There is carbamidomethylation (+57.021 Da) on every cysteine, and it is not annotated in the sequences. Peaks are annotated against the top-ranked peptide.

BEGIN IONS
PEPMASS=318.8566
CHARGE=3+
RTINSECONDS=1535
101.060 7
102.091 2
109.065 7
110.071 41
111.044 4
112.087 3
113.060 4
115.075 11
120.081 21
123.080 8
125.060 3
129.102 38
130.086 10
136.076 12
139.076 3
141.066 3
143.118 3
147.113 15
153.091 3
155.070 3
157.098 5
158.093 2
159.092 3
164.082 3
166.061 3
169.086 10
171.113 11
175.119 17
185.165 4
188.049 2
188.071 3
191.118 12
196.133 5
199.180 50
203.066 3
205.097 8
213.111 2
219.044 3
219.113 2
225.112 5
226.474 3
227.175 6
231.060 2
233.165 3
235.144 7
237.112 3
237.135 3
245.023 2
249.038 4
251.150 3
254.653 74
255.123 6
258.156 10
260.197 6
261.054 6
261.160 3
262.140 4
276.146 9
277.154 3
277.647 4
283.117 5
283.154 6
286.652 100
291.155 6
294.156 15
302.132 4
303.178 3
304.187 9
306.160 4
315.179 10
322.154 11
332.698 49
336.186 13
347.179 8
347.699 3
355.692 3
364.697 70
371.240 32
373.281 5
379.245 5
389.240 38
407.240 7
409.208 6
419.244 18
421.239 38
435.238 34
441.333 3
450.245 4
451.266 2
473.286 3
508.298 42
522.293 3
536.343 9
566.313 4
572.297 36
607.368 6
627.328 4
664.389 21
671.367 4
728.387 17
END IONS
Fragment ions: 286.652 is y4(2+), 254.653 is y4-CH4SO(2+), 364.697 is y6(2+), 199.180 is a2, 332.698 is y6-CH4SO(2+), 508.298 is y4-CH4SO, 110.071 is imm. H, 421.239 is y7(2+), 389.240 is y7-CH4SO(2+), 572.297 is y4, 435.238 is y3, 371.240 is y3-CH4SO, 664.389 is y6-CH4SO, 728.387 is y6, 175.119 is y1, 294.156 is GVH internal, 336.186 is y5(2+), 322.154 is y2, 258.156 is y2-CH4SO, 304.187 is y5-CH4SO(2+), 407.240 is IGVH internal, 227.175 is b2, 607.368 is y5-CH4SO, 671.367 is y5, 112.087 is imm. R-NH3, 158.093 is y1-NH3
Best match: IIGVHLM[+15.9949]R
Match probability: 99%
Modified residues: oxidation on M7 | Precursor mass error: -0.1 ppm | Matched intensity: 63% | Protein: ABC transporter permease (FRZ02_12160, A0ABY3H497) | Position in protein: 221-228 | Precursor neutral mass: 953.548 Da | Stretches of unproven order: none

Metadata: Protein digestion was performed with trypsin. Note that the data were acquired on Orbitrap Exploris 480 with HCD fragmentation.